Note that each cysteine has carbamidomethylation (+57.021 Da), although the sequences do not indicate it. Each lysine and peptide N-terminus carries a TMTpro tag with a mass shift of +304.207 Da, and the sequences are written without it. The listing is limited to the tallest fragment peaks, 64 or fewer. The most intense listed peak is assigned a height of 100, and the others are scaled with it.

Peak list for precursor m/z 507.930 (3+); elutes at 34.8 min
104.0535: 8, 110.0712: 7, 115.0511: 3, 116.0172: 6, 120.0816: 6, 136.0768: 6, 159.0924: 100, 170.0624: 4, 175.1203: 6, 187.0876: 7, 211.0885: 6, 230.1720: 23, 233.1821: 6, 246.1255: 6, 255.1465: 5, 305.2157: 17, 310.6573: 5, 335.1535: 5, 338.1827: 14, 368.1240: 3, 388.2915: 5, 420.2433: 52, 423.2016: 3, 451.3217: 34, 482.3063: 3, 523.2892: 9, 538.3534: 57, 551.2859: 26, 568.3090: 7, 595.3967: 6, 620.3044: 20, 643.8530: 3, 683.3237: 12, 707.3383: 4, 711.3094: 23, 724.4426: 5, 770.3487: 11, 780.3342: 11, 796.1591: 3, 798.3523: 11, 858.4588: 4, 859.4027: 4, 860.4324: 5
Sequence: DMCSWSK 0.99
Formula: C53[13C]14H106N12[15N]4O19S2
Calculated monoisotopic mass: 1520.7613 Da
Share of listed intensity explained: 67%
Bond coverage: 6 of 6
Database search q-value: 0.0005
Measured neutral mass: 1520.768 Da
Order not fixed by the main ion series: none
Labelled peaks:
104.0535: 8 <immonium M>, 110.0712: 7 <none>, 115.0511: 3 <none>, 116.0172: 6 <none>, 120.0816: 6 <none>, 136.0768: 6 <none>, 159.0924: 100 <immonium W>, 170.0624: 4 <none>, 175.1203: 6 <none>, 187.0876: 7 <none>, 211.0885: 6 <none>, 230.1720: 23 <none>, 233.1821: 6 <none>, 246.1255: 6 <none>, 255.1465: 5 <none>, 305.2157: 17 <tag ion>, 310.6573: 5 <none>, 335.1535: 5 <none>, 338.1827: 14 <none>, 368.1240: 3 <none>, 388.2915: 5 <none>, 420.2433: 52 <b1>, 423.2016: 3 <none>, 451.3217: 34 <y1>, 482.3063: 3 <none>, 523.2892: 9 <a2>, 538.3534: 57 <y2>, 551.2859: 26 <b2>, 568.3090: 7 <none>, 595.3967: 6 <none>, 620.3044: 20 <none>, 643.8530: 3 <none>, 683.3237: 12 <a3>, 707.3383: 4 <none>, 711.3094: 23 <b3>, 724.4426: 5 <y3>, 770.3487: 11 <a4>, 780.3342: 11 <b4-H2O>, 796.1591: 3 <none>, 798.3523: 11 <b4>, 858.4588: 4 <none>, 859.4027: 4 <none>, 860.4324: 5 <none>

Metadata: The biological source of the sample is Mus musculus. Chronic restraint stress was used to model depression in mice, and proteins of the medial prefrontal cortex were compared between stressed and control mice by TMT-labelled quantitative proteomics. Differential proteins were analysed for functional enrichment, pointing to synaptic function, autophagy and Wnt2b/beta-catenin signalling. Conditions of this sample: material: medial prefrontal cortex. Proteins were subjected to digestion with trypsin. Spectra from Orbitrap Fusion Lumos.